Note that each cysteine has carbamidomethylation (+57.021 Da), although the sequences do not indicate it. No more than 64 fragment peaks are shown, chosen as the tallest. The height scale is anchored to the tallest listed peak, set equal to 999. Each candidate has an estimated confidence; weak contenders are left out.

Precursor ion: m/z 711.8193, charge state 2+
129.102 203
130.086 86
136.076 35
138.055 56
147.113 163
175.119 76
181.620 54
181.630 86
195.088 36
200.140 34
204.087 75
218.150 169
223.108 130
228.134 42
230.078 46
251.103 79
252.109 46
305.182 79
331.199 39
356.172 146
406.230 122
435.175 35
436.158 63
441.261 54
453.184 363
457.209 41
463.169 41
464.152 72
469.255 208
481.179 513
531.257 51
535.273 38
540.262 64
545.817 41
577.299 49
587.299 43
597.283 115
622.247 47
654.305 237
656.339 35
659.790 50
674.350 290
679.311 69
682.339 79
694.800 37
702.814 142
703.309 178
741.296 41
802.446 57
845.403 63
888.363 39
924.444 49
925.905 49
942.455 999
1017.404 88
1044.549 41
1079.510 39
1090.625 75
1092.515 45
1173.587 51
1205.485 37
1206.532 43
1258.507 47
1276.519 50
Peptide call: DNGGHPYFETSAK, 0.99
Calculated mass: 1421.6212 Da | Precursor error: +2.0 ppm | Backbone bonds with an ion: 11 of 12 | Source protein: small monomeric GTPase (Rab9a, G3I185) | Residues: 144-156 | Neutral mass: 1421.624 Da
Identified fragments:
129.102  y1-H2O
130.086  y1-NH3
136.076  imm. Y
147.113  y1
195.088  internal GH
200.140  y2-H2O
218.150  y2
230.078  b2
252.109  internal GGH
305.182  y3
406.230  y4
453.184  a5
463.169  b5-H2O
464.152  b5-NH3
481.179  b5
531.257  y9-H2O++
535.273  y5
540.262  y9++
597.283  y11++
654.305  y12++
682.339  y6
702.814  precursor-H2O++
703.309  precursor-NH3++
741.296  b7
845.403  y7
888.363  b8
924.444  y8-H2O
942.455  y8
1017.404  b9
1079.510  y9
1205.485  b11
1258.507  b12-H2O
1276.519  b12

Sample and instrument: Sampled organism(s): Cricetulus griseus. Digestion protease: trypsin. MS/MS on Orbitrap Eclipse, fragmentation by HCD.